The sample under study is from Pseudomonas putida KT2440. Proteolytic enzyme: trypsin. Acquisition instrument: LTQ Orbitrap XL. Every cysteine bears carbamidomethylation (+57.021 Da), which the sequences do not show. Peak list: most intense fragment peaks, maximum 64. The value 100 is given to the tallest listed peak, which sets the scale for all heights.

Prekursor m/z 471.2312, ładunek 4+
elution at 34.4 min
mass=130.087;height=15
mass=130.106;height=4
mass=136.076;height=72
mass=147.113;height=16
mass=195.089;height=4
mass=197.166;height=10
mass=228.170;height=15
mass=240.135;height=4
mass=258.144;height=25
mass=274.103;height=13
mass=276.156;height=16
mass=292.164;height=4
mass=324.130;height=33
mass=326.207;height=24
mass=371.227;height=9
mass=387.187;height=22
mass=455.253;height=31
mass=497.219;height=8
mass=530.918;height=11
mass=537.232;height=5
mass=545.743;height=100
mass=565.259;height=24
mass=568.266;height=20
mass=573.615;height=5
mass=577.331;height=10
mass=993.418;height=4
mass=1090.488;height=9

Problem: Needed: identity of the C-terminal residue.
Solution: K, that is, lysine.

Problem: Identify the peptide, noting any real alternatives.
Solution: YKGTDVKPSSNHYEEK - very strong

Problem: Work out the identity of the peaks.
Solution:
147.11,y1
276.16,y2
568.27,y4
993.42,y8
497.22,y8(2+)
1090.49,y9
545.74,y9(2+)
530.92,y14(3+)
573.62,y15(3+)
292.16,b2
565.26,b5
130.09,y1-NH3
258.14,y2-H2O
387.19,y3-H2O
537.23,y9-NH3(2+)
228.17,int(VK)
274.10,int(GTD)
136.08,Imm-Y

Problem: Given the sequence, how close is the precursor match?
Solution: Compared with the calculated m/z (471.2299), the error amounts to +2.8 ppm.

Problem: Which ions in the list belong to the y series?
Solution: y1, y2, y4, y8, y9, y14 and y15.

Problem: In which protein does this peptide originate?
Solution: GTP pyrophosphokinase (relA, Q88MB8), residues 368 to 383.

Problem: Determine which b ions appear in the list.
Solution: b2 and b5.